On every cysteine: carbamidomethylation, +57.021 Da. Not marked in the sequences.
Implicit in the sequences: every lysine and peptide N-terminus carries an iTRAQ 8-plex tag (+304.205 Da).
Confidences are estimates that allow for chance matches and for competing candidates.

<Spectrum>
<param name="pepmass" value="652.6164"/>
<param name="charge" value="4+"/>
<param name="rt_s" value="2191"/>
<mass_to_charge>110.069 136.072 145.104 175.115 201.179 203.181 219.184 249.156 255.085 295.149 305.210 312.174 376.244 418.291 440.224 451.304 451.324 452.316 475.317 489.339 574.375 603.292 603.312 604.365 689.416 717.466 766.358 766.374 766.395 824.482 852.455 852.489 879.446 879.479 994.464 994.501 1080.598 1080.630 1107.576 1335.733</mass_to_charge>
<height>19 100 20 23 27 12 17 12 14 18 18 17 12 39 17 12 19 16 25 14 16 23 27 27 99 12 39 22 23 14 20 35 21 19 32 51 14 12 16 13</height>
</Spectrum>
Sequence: ALDLAGNDVVSFSANHLQK
Match confidence: 0.90
Other possibilities: none close
Monoisotopic mass: 2606.4278 Da; Cleavages seen: 5 of 18; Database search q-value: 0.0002; Observed mass: 2606.436 Da
Assigned peaks:
451.32 y1
1335.73 y9
376.24 b1
489.34 b2
604.37 b3
1107.58 y18-H2O^2
110.07 immonium H

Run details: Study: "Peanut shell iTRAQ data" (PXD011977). The sample was obtained from Arachis hypogaea. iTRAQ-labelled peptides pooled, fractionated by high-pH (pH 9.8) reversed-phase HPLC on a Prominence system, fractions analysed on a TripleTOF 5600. Recorded for this sample: run type: fraction series; material: shell; extract: high-pH reversed-phase peptide fraction; itraq channels: mixed treatment conditions. Digest: trypsin. Measured on TripleTOF 5600.